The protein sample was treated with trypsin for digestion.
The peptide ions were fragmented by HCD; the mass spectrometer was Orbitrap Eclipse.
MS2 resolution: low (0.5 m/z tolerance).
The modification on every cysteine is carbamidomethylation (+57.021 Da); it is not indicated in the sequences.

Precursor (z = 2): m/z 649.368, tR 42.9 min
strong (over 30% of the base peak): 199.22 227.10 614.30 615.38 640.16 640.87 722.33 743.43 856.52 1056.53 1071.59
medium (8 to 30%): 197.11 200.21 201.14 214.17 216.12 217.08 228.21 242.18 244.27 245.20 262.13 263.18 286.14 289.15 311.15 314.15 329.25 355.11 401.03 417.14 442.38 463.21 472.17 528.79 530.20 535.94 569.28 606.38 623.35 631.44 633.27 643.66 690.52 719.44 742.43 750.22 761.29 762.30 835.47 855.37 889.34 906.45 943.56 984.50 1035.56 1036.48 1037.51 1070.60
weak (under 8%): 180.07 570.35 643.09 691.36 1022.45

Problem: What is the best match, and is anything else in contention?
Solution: QIISHLFSQPK
How sure: 99%
Other candidates: nothing close

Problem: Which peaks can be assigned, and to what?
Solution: 640.16 (precursor-H2O++); 856.52 (y7); 1056.53 (y9); 214.17 (a2); 244.27 (y2); 943.56 (y8); 242.18 (b2); 606.38 (y5); 1037.51 (b9-NH3); 719.44 (y6); 442.38 (b4)

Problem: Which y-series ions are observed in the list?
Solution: y2, y5, y6, y7, y8 and y9.

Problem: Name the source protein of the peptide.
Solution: Nuclear pore complex protein Nup160 (Nup160, Q9Z0W3), residues 800 to 810.

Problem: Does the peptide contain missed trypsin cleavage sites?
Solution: No, none.

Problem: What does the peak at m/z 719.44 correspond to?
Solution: The ion observed at m/z 719.44 is y6. It represents the last 6 residues (LFSQPK), charge 1+.